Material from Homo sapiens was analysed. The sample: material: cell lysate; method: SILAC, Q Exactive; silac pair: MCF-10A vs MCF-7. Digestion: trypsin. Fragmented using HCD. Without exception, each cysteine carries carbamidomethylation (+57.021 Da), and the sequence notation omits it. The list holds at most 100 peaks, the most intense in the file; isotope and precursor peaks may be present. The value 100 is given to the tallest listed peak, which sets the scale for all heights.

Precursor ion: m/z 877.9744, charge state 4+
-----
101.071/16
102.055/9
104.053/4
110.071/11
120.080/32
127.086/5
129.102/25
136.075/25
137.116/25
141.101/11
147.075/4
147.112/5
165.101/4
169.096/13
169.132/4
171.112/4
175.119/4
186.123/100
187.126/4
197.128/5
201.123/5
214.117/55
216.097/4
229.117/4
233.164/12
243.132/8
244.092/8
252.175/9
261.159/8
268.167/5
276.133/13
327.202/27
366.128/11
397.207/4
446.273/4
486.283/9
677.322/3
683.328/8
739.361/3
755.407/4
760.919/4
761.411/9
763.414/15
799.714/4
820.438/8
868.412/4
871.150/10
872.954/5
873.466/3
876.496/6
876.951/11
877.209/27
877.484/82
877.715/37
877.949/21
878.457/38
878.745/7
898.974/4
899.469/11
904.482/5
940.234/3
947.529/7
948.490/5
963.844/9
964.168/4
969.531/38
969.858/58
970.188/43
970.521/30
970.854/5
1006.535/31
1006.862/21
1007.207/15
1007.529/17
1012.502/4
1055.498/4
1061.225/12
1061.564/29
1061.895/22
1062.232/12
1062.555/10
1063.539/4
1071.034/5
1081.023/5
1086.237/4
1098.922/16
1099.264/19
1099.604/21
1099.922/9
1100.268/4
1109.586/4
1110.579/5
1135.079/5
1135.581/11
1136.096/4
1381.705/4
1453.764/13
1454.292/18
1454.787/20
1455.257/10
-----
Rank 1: NVIFQPVAELKKQTDFEHRIPKEQWWLK via the M+1 peak [likely] / NVIFQ[Deamidated]PVAELKKQTDFEHRIPKEQWWLK [unlikely]
From protein: ATP-dependent 6-phosphofructokinase, platelet type (PFKP, Q01813); Residues: 726-753
Identified fragments for the first candidate: 101.071 = imm Q, 102.055 = imm E, 110.071 = imm H, 120.080 = imm F, 129.102 = y(1)-H2O, 147.112 = y(1), 186.123 = a(2), 187.126 = a(2) iso1, 214.117 = b(2), 327.202 = b(3), 397.207 = internal-PVAE, 446.273 = y(3), 760.919 = y(11)^2, 873.466 = parent-NH3^4, 877.715 = parent^4, 898.974 = y(13)^2, 899.469 = y(13)^2 iso1, 969.531 = y(23)^3, 969.858 = y(23)^3 iso1, 970.188 = y(23)^3 iso2, 970.521 = y(23)^3 iso3, 1061.225 = y(25)^3, 1061.564 = y(25)^3 iso1, 1061.895 = y(25)^3 iso2, 1062.232 = y(25)^3 iso3, 1071.034 = y(16)^2, 1098.922 = y(26)^3, 1099.264 = y(26)^3 iso1, 1099.604 = y(26)^3 iso2, 1135.079 = y(17)^2, 1135.581 = y(17)^2 iso1, 1453.764 = y(23)^2